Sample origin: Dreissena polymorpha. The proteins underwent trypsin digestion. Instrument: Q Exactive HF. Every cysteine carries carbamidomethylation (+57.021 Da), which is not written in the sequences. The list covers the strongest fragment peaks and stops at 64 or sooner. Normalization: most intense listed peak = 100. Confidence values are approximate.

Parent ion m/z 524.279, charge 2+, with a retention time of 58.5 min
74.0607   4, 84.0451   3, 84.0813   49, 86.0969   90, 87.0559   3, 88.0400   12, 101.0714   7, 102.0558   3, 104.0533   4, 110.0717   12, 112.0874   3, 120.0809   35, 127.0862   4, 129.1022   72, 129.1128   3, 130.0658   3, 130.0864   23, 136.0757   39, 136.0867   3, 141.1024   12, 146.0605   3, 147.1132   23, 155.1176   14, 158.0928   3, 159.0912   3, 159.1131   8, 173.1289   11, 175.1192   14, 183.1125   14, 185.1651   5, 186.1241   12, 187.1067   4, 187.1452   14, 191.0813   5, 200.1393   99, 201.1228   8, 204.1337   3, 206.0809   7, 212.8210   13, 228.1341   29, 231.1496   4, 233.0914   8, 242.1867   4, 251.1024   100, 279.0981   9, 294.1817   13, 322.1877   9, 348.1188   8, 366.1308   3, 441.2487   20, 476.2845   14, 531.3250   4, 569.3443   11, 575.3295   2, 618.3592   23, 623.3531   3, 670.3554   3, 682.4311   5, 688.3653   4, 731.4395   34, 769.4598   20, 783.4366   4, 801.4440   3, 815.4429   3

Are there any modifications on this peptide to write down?
Nope.

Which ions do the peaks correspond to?
a2+ 251.10; immonium L/I 86.10; y1-H2O+ 129.10; immonium K-NH3 84.08; immonium Y 136.08; immonium F 120.08; y1+ 147.11; y1-NH3+ 130.09; y6+ 769.46; y3+ 441.25; internal SLKF 476.28; internal SL-H2O 183.11; y2+ 294.18; a1+ 88.04; internal SL-CO 173.13; y4+ 569.34; b2+ 279.10; internal SL 201.12; b3-H2O+ 348.12; y5+ 682.43; internal LK 242.19; b3+ 366.13

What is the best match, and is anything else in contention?
DYSLKFFK
Posterior probability: 99%

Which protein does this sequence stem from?
Fibrinogen C-terminal domain-containing protein (DPMN_067195, A0A9D4BSM4), residues 108 to 115.

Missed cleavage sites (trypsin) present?
The number of missed sites is 1: after K5.

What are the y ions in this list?
y1, y2, y3, y4, y5 and y6.